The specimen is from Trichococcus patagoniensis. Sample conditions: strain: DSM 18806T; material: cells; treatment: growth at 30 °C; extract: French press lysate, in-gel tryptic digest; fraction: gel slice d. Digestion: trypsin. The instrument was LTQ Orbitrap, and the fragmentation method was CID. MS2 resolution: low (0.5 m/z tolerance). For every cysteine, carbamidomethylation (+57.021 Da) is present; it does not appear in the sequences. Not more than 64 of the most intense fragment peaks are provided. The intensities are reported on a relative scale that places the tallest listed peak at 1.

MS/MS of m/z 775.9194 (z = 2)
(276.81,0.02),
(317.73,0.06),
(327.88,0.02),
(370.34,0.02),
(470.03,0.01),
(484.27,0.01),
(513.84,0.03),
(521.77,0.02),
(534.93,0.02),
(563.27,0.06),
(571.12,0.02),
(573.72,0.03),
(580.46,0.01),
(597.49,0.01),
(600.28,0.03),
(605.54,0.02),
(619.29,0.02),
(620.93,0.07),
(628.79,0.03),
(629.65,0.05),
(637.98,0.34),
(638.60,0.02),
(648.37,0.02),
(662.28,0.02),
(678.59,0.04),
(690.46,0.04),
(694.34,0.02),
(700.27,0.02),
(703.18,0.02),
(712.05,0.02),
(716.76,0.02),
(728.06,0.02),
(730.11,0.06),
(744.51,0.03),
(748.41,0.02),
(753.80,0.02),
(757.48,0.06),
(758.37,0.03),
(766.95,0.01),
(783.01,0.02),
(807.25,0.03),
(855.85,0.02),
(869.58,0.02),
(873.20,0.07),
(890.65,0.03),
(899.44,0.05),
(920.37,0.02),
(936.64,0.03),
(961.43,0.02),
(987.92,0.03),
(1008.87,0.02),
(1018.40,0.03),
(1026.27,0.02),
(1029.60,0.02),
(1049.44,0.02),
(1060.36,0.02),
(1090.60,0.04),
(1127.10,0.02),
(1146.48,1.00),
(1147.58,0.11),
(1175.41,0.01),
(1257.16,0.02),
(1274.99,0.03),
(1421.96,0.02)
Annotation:
y4 563.27
y6 +ED 807.25
y8 +EL 1049.44
y9 +P 1146.48
y9(2+) 573.72
y10(2+) +K 637.98
y11(2+) +I 694.34
b6 744.51
y9 isotope 1147.58
Proposed peptide: YIKPELEDIQFR
Reliability: 99%
Modified residues: none | Theoretical neutral mass: 1549.8140 Da | Precursor error: +6.6 ppm | Share of listed intensity explained: 53% | Bonds covered: 6 of 11 | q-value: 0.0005 | Neutral mass: 1549.824 Da | Residues whose order the peaks leave open: E5-L6, E7-D8, I9-R12